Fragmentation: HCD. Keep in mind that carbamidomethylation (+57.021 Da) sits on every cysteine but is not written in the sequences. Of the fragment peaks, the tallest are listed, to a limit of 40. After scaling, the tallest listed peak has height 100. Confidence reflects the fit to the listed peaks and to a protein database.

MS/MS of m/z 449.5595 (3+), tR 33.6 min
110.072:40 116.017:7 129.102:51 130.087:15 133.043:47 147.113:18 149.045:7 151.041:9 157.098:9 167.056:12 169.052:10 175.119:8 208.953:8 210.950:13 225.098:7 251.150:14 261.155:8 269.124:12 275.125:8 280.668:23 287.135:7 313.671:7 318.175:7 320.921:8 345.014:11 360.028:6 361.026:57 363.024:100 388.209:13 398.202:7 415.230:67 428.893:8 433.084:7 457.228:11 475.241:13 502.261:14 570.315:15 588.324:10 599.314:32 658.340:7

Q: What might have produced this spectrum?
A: LHHSICPSPGNK
Posterior probability: 0.99

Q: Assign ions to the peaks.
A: 110.072 = imm H, 129.102 = y1-18, 130.087 = y1-17, 133.043 = imm C(cam), 147.113 = y1, 251.150 = b2, 261.155 = y2, 269.124 = int(PGN), 318.175 = y3, 388.209 = b3, 398.202 = y4-17, 415.230 = y4, 457.228 = b4-18, 475.241 = b4, 502.261 = y5, 570.315 = b5-18, 588.324 = b5, 599.314 = y6